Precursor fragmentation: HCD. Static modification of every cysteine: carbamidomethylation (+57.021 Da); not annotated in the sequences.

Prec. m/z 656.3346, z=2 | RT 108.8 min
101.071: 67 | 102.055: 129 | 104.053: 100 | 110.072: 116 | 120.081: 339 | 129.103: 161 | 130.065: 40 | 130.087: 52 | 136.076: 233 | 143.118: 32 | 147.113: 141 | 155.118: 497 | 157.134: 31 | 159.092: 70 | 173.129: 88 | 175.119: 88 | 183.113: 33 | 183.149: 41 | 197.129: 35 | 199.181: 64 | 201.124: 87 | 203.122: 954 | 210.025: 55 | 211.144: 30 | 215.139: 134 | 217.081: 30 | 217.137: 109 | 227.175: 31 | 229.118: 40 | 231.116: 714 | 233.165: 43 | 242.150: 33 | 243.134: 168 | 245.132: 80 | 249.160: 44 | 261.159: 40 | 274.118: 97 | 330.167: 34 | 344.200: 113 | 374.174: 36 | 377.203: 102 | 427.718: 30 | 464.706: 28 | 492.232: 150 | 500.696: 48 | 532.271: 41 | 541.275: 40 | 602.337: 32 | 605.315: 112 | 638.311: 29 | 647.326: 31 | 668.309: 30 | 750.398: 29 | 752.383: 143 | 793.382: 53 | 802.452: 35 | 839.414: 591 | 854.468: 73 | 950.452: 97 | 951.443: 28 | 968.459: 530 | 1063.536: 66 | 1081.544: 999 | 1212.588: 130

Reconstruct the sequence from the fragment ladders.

The neutral mass calculated from the precursor m/z 656.3346 and charge 2+ is 1310.655 Da.

Beginning at water plus a proton (19.018), read the y ions from the C-terminus:
y1 147.113: +128.095 = K
y3 377.203: +230.090 = a gap that fits E + T, or M + V (order open)
y4 492.232: +115.029 = D
y5 605.315: +113.083 = L/I
y6 752.383: +147.068 = F
y7 839.414: +87.031 = S
y8 968.459: +129.045 = E
y9 1081.544: +113.085 = L/I
y10 1212.588: +131.044 = M
Delta mass, final y ion to intact peptide (MH+): 99.07 = V

b ions, from the N-terminus, starting at a proton (1.007):
b2 231.116: +230.109 = a gap that fits E + T, or M + V (order open)
b3 344.200: +113.084 = L/I

Partial sequence: VMLESFLD<gap 230.090>K. Mass does not tell L from I, so L stands for either.

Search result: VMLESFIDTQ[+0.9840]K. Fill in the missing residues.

230.090: TQ[+0.9840], 230.090 by calculation
Its calculated mass is 1310.643 Da, and the precursor gives 1310.655.

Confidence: 0.99
Peak assignments: 1081.54 is y9, 203.12 is a2, 231.12 is b2, 839.41 is y7, 968.46 is y8, 120.08 is imm. F, 243.13 is internal LE, 129.10 is y1-18, 492.23 is y4, 752.38 is y6, 147.11 is y1, 215.14 is internal LE-28, 1212.59 is y10, 102.06 is imm. E, 344.20 is b3, 605.32 is y5, 217.14 is internal ML-28, 377.20 is y3, 104.05 is imm. M, 950.45 is y8-18, 201.12 is internal ID-28, 245.13 is internal ML, 1063.54 is y9-18, 130.09 is y1-17, 233.17 is internal FI-28, 532.27 is y9-18^2, 541.28 is y9^2, 261.16 is internal FI, 229.12 is internal ID, 374.17 is internal MLE, 330.17 is internal LES, 647.33 is prec-18^2, 217.08 is internal ES